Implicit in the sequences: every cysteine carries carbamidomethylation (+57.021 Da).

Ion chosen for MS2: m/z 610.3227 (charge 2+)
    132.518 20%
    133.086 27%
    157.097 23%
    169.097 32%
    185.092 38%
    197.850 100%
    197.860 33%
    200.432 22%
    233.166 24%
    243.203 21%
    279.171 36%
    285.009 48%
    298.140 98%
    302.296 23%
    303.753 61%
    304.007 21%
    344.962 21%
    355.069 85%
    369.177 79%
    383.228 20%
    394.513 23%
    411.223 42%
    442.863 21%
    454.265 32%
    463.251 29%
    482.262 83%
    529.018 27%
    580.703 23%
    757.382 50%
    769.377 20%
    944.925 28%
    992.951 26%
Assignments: 279.17 y2; 463.25 y4; 169.10 b2; 298.14 b3; 369.18 b4; 482.26 b5; 757.38 b7; 454.27 a5; 411.22 int. PEAL
Top candidate: APEALFQPSFL
Match probability: 0.99
Mods: none; Bonds covered: 6 of 10; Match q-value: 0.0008; Order taken from the database: A1-P2, F6-Q7, P8-S9, F10-L11

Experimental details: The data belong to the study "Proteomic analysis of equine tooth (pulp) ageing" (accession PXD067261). This one is from Equus caballus. Sample details: material: dental pulp of cheek tooth; extract: guanidine hydrochloride extract. For digestion, trypsin was used. What were the spectra measured on? Q Exactive HF.